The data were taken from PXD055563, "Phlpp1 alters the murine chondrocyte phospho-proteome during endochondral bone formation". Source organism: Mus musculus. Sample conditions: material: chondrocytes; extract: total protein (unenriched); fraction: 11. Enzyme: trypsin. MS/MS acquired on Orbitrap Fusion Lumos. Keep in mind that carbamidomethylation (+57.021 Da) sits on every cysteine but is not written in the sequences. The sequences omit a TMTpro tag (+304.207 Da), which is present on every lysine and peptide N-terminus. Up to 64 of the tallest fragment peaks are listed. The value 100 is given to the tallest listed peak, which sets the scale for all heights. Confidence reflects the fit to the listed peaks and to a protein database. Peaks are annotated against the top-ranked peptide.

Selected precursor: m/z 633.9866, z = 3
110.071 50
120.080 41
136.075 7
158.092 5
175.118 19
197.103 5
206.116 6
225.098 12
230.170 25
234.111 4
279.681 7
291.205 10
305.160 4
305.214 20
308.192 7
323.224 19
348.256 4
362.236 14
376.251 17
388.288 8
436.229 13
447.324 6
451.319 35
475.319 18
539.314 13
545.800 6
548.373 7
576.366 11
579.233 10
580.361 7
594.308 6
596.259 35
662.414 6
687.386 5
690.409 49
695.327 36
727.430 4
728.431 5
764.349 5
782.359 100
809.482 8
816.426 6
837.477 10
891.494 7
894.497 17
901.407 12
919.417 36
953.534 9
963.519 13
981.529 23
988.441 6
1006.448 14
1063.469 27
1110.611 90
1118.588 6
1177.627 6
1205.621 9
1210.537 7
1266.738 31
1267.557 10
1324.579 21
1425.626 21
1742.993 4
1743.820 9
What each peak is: 175.118: y1 +R | 436.229: y4 +GGF | 596.259: y5 +C | 695.327: y6 +V | 782.359: y7 +S | 919.417: y8 +H | 1006.448: y9 +S | 1063.469: y10 +G | 1210.537: y11 +F | 1267.557: y12 +G | 1324.579: y13 +G | 1425.626: y14 +T | 362.236: b1 +G | 475.319: b2 +L | 576.366: b3 +T | 690.409: b5 +GG | 837.477: b6 +F | 894.497: b7 +G | 981.529: b8 +S | 1118.588: b9 +H | 1205.621: b10 +S | 158.092: y1-NH3 | 305.160: y2-NH3 | 579.233: y5-NH3 | 764.349: y7-H2O | 901.407: y8-H2O | 988.441: y9-H2O | 963.519: b8-H2O | 594.308: b10-H2O(2+) | 447.324: a2 | 548.373: a3 | 662.414: a5 | 809.482: a6 | 953.534: a8 | 1177.627: a10 | 197.103: int(SH-CO) | 225.098: int(SH) | 110.071: imm. H | 120.080: imm. F | 305.214: intact tag
Proposed sequence: GLTGGFGSHSVCGGFR [99%]
Modified residues: only the fixed ones | Formula: C76[13C]7H127N23[15N]2O24S | Monoisotopic mass: 1898.9382 Da | Precursor error: -0.1 ppm | Intensity explained: 68% | Cleavages seen: 13 of 15 | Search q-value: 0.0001